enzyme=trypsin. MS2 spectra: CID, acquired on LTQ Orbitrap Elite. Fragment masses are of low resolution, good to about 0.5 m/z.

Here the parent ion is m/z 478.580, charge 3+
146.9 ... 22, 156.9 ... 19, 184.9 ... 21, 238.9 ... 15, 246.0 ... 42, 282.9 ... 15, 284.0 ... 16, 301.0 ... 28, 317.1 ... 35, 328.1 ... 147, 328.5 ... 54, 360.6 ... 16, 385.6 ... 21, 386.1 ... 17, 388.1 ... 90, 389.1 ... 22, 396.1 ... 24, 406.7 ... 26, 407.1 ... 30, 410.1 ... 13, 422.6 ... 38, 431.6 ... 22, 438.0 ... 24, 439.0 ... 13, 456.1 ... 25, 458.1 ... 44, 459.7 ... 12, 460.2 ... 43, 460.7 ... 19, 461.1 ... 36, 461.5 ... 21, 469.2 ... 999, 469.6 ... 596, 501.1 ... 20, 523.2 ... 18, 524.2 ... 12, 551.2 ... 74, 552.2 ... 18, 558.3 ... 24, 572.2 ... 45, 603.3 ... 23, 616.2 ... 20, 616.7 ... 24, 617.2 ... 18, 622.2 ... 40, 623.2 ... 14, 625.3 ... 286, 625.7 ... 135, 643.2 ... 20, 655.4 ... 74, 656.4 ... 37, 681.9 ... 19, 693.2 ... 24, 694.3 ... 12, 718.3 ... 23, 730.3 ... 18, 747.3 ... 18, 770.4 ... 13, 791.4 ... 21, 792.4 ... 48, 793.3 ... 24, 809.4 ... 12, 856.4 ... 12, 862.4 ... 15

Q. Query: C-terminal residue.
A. Lysine, symbol K.

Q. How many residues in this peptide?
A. Residues: 13.

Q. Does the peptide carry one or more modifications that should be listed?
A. No.

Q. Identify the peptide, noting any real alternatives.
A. {"ALDKYEAANPDVK": "very high, 99%"}

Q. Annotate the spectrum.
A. 146.9 (y1) | 184.9 (b2) | 246.0 (y2) | 388.1 (b7-NH3²⁺) | 396.1 (b7²⁺) | 431.6 (b8²⁺) | 458.1 (y4) | 572.2 (y5) | 625.3 (y11²⁺) | 791.4 (b7)

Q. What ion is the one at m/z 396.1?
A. m/z 396.1, ion b7²⁺, the first 7 residues (ALDKYEA), charge 2+.